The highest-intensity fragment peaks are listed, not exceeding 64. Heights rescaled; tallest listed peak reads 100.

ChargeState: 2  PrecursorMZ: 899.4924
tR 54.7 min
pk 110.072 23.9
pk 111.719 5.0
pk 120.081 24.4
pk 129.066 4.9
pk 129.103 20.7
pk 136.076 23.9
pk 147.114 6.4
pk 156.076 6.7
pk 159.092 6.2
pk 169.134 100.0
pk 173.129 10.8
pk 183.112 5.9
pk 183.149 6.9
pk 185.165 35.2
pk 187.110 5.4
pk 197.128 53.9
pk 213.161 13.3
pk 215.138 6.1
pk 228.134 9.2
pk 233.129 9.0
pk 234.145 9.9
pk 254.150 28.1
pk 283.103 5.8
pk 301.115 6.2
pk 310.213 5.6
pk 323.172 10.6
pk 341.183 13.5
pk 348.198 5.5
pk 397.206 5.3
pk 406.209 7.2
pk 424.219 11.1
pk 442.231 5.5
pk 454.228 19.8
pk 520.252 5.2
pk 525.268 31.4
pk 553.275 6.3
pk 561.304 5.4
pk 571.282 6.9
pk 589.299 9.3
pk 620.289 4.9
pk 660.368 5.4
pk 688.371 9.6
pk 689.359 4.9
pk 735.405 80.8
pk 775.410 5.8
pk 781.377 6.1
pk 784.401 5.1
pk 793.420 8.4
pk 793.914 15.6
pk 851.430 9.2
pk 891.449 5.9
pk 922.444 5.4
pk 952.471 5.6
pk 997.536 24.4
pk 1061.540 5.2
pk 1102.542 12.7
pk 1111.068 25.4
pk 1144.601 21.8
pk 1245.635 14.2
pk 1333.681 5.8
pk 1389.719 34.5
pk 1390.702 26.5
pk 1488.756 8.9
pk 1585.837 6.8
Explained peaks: {"y1": 147.114, "y2": 234.145, "y3": 397.206, "y4": 454.228, "y5": 525.268, "y7": 735.405, "y9": 997.536, "y10": 1144.601, "y11": 1245.635, "y13": 1389.719, "y14": 1488.756, "y15": 1585.837, "y15++": 793.420, "b2": 213.161, "b3": 310.213, "y1-H2O": 129.103, "y15-H2O++": 784.401, "a2": 185.165, "int. AG": 129.066, "int. VP-CO": 169.134, "int. VP": 197.128, "int. PVG": 254.150, "int. PVGS": 341.183, "int. PVGST": 442.231, "int. PVGSTF": 589.299, "immonium F": 120.081, "immonium Y": 136.076, "y15++ isotope": 793.914}
Leading candidate: LVPVGSTFVYPIAGYSK, probability 0.99
PTMs: none
Formula: C87H132N18O23
Calculated monoisotopic mass: 1796.9713 Da
Error: -0.6 ppm
Matched intensity: 68%
Order not shown by the fragments: L1-V2, G5-S6, V9-Y10, P11-I12

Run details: The proteins had been digested by trypsin. Fragmentation was carried out by HCD, with Q Exactive as the instrument.